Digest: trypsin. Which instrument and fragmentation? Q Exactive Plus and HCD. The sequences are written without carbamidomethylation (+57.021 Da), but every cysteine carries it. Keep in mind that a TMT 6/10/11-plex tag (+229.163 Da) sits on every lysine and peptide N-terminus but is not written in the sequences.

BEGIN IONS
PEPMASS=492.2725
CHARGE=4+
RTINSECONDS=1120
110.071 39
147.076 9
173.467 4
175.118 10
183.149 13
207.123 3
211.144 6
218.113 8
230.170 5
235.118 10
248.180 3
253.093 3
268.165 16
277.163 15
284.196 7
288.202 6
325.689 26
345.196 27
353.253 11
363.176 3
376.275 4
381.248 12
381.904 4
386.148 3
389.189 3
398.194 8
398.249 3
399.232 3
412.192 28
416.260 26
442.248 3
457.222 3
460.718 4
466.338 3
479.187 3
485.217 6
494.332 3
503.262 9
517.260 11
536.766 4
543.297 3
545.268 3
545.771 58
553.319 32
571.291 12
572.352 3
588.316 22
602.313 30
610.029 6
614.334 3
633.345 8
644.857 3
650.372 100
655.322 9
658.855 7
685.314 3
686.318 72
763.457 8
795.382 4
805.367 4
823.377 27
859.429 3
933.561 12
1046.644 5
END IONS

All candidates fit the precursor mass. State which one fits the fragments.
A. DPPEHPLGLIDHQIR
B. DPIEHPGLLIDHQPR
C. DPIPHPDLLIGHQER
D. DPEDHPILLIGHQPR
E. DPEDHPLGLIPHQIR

Final answer: E, DPEDHPLGLIPHQIR. Matched fragment ions of the b and y series: 7 for A, 4 for B, 3 for C, 13 for D and 23 for E.

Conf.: confident, 99%
Peaks accounted for: 110.071 is imm(H); 175.118 is y(1)+; 183.149 is internal PL-CO; 207.123 is internal HP-CO; 211.144 is internal PL; 230.170 is tag ion; 235.118 is internal HP; 253.093 is internal DH; 268.165 is internal PLG; 277.163 is y(4)++; 284.196 is internal LGL; 288.202 is y(2)+; 325.689 is y(5)++; 345.196 is b(1)+; 363.176 is internal PHQ; 381.248 is internal PLGL; 381.904 is y(10)+++; 398.249 is y(3)-H2O+; 399.232 is y(3)-NH3+; 412.192 is b(5)++; 416.260 is y(3)+; 442.248 is b(2)+; 460.718 is b(6)++; 479.187 is internal PEDH; 494.332 is internal PLGLI; 517.260 is b(7)++; 536.766 is b(8)-H2O++; 543.297 is a(3)+; 545.771 is b(8)++; 553.319 is y(4)+; 571.291 is b(3)+; 572.352 is y(10)++; 602.313 is b(9)++; 633.345 is y(5)-NH3+; 650.372 is y(5)+; 658.855 is b(10)++; 686.318 is b(4)+; 763.457 is y(6)+; 795.382 is a(5)+; 805.367 is b(5)-H2O+; 823.377 is b(5)+; 933.561 is y(8)+; 1046.644 is y(9)+